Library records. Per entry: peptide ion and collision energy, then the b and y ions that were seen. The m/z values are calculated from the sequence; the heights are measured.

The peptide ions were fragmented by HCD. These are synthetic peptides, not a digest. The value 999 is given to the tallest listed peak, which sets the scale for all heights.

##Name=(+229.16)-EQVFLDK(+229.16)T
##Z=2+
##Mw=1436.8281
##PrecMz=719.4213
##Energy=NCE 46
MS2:
359.21|639 = b1
477.32|360 = y2
487.27|999 = b2
586.34|410 = b3
592.35|80 = y3
733.41|260 = b4
846.49|50 = b5
852.50|70 = y5
951.57|20 = y6
961.52|140 = b6

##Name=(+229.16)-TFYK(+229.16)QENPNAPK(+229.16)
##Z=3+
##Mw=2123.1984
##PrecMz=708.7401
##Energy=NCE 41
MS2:
237.17|40 = y2^2
331.22|180 = b1
376.28|250 = y1
378.23|10 = y5^2
473.33|999 = y2
478.29|170 = b2
499.81|110 = b4^2
544.37|210 = y3
563.84|120 = b5^2
628.36|200 = b6^2
641.35|140 = b3
658.41|130 = y4
685.38|300 = b7^2
733.91|40 = b8^2
742.44|20 = y9^2
755.46|310 = y5
790.93|120 = b9^2
823.97|10 = y10^2
826.45|30 = b10^2
869.50|50 = y6
897.50|30 = y11^2
1126.67|40 = b5
1255.71|30 = b6
1369.75|50 = b7
1580.85|10 = b9

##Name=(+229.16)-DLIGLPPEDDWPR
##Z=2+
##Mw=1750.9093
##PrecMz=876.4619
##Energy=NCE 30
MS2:
175.12|100 = y1
272.17|150 = y2
345.20|390 = b1
458.25|869 = y3
506.23|20 = y8^2
571.37|440 = b3
573.28|370 = y4
628.39|500 = b4
688.30|80 = y5
741.47|999 = b5
838.52|30 = b6
914.40|60 = y7
1011.45|689 = y8
1064.62|30 = b8
1124.54|50 = y9
1179.65|80 = b9
1181.56|250 = y10
1294.67|280 = b10
1407.73|80 = y12

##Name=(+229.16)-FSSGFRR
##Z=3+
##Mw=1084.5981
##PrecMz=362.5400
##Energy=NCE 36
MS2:
166.11|20 = y2^2
175.12|999 = y1
268.16|40 = y4^2
311.67|50 = y5^2
331.22|20 = y2
355.19|190 = y6^2
377.24|440 = b1
456.25|70 = b6^2
464.27|320 = b2
551.30|100 = b3
608.32|150 = b4
622.34|30 = y5
709.37|100 = y6

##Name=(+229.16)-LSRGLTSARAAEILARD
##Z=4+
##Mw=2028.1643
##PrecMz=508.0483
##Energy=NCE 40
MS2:
134.04|20 = y1
290.15|20 = y2
293.70|40 = b3^2
343.25|60 = b1
361.18|40 = y3
391.24|30 = b9^3
429.27|20 = b6^2
430.29|30 = b2
472.79|40 = b7^2
474.27|90 = y4
481.61|170 = b12^3
508.31|999 = b8^2
519.31|50 = b13^3
557.00|40 = b14^3
580.68|40 = b15^3
586.36|60 = b9^2
586.82|50 = y11^2
587.35|110 = y5
637.35|70 = y12^2
693.89|10 = y13^2
716.39|40 = y6
721.92|30 = b12^2
722.40|60 = y14^2
778.46|20 = b13^2
787.43|40 = y7
835.00|10 = b14^2
858.47|40 = y8

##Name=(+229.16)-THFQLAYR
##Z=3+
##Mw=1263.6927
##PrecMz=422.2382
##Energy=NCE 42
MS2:
175.12|639 = y1
234.64|120 = b2^2
308.18|20 = b3^2
331.22|999 = b1
338.18|160 = y2
372.21|40 = b4^2
409.22|310 = y3
468.28|869 = b2
522.30|270 = y4
615.35|110 = b3
650.36|130 = y5
743.40|10 = b4
797.43|40 = y6

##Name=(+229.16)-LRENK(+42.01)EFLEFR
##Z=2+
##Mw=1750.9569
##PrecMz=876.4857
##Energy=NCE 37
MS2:
175.12|629 = y1
322.19|999 = y2
343.25|200 = b1
451.23|60 = y3
456.78|40 = b5^2
499.36|70 = b2
521.30|410 = b6^2
564.31|50 = y4
594.83|340 = b7^2
628.40|80 = b3
651.37|180 = b8^2
705.36|20 = y10^2
711.38|190 = y5
715.90|210 = b9^2
742.44|150 = b4
789.43|60 = b10^2
840.43|40 = y6
912.55|50 = b5
1010.53|40 = y7
1041.59|170 = b6
1124.57|90 = y8
1188.66|80 = b7
1253.62|70 = y9
1301.74|40 = b8
1430.78|140 = b9

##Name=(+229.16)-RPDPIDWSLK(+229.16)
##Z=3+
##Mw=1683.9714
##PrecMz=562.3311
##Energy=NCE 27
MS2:
299.68|999 = b3^2
376.28|50 = y1
404.75|30 = b5^2
462.26|320 = b6^2
489.36|50 = y2
544.32|30 = y7^2
555.30|30 = b7^2
576.39|70 = y3
598.35|30 = b3
598.82|40 = b8^2
655.36|20 = b9^2
762.47|150 = y4
877.50|30 = y5
923.51|10 = b6
1087.63|330 = y7

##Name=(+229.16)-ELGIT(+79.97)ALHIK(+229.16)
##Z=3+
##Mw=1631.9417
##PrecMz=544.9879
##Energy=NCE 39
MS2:
313.71|619 = y3^2
359.21|80 = b1
370.26|50 = y4^2
376.28|869 = y1
405.77|20 = y5^2
472.30|90 = b2
489.36|999 = y2
529.32|260 = b3
626.42|310 = y3
642.40|90 = b4
739.50|80 = y4
810.54|20 = y5

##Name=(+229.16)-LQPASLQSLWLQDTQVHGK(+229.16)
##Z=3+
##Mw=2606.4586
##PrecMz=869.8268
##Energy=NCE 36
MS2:
285.68|285 = y3^2
335.22|48 = y4^2
343.25|309 = b1
376.28|357 = y1
433.30|904 = y2
449.77|83 = y6^2
471.31|630 = b2
507.28|24 = y7^2
570.36|999 = y3
627.85|36 = y9^2
639.40|214 = b4
669.42|309 = y4
720.89|24 = y10^2
726.43|369 = b5
777.44|24 = y11^2
797.48|83 = y5
839.52|285 = b6
898.53|178 = y6
967.58|190 = b7
1013.56|178 = y7
1054.61|262 = b8
1141.62|155 = y8
1167.69|250 = b9
1254.70|83 = y9
1353.77|71 = b10
1440.78|48 = y10
1466.86|24 = b11

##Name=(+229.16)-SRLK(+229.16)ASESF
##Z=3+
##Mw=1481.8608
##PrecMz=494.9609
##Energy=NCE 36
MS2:
166.09|999 = y1
237.16|120 = b2^2
253.12|609 = y2
317.20|80 = b1
473.30|160 = b2
507.84|70 = b5^2
586.39|170 = b3
615.88|210 = b7^2
659.40|130 = b8^2

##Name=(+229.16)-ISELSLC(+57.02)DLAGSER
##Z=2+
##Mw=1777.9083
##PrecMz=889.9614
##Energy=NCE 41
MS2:
175.12|589 = y1
304.16|70 = y2
343.25|390 = b1
391.19|50 = y3
430.29|240 = b2
448.22|120 = y4
519.25|140 = y5
559.33|549 = b3
632.34|999 = y6
672.41|310 = b4
747.36|90 = y7
759.45|410 = b5
872.53|130 = b6
907.39|70 = y8
1020.48|60 = y9
1032.56|30 = b7
1107.51|130 = y10
1147.59|330 = b8
1220.59|120 = y11
1260.67|30 = b9
1349.64|40 = y12
1388.73|10 = b11
1436.67|180 = y13
1604.80|50 = b13

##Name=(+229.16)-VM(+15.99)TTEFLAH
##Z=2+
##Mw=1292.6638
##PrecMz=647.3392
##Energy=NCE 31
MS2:
156.08|999 = y1
227.11|400 = y2
329.24|50 = b1
340.20|50 = y3
476.27|20 = b2
487.27|30 = y4
577.32|30 = b3
678.37|30 = b4
807.41|190 = b5
954.48|250 = b6
1067.56|230 = b7
1138.60|250 = b8

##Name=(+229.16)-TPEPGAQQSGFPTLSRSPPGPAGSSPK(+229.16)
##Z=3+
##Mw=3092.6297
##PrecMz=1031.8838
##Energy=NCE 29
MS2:
331.22|999 = b1
473.33|500 = y2
557.31|666 = b3
560.36|83 = y3
562.32|250 = y10^2
704.41|83 = y5
782.42|83 = b6
872.50|83 = y7
882.99|333 = y16^2
910.48|166 = b7
929.53|83 = y8
942.49|83 = b16^2
985.04|83 = y18^2
986.01|166 = b17^2
1028.55|166 = y19^2
1092.58|83 = y20^2
1123.63|416 = y10
1156.61|83 = y21^2
1182.60|83 = b10
1210.66|83 = y11
1269.17|749 = y24^2
1311.16|83 = b25^2
1329.66|166 = b11
1382.22|666 = y26^2
1764.98|83 = y16